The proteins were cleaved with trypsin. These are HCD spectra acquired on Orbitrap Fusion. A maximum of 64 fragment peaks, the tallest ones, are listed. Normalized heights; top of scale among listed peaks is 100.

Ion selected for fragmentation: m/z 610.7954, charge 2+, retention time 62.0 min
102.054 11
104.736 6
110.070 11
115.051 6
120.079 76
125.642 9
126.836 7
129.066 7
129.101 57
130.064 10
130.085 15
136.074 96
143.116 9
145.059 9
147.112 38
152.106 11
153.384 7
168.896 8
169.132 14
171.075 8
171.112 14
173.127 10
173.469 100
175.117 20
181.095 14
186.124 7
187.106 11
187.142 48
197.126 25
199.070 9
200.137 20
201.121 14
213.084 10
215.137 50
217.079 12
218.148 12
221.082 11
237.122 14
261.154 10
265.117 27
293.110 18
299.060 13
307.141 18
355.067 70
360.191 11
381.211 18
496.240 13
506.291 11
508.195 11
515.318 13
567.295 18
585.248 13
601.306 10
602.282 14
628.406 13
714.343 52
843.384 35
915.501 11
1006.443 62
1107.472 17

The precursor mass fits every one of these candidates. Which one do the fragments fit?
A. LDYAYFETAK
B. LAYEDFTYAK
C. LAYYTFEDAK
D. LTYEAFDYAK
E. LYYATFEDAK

Candidate D: LTYEAFDYAK.

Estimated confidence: very high
Ion assignments:
* 102.05 = Imm-E
* 120.08 = Imm-F
* 129.10 = y1-H2O
* 130.09 = y1-NH3
* 136.07 = Imm-Y
* 147.11 = y1
* 187.14 = a2
* 197.13 = b2-H2O
* 200.14 = y2-H2O
* 201.12 = y2-NH3
* 215.14 = b2
* 218.15 = y2
* 237.12 = int. TY-CO
* 265.12 = int. TY
* 293.11 = int. YE
* 360.19 = b3-H2O
* 381.21 = y3
* 496.24 = y4
* 602.28 = precursor-NH3 2+
* 714.34 = y6
* 843.38 = y7
* 1006.44 = y8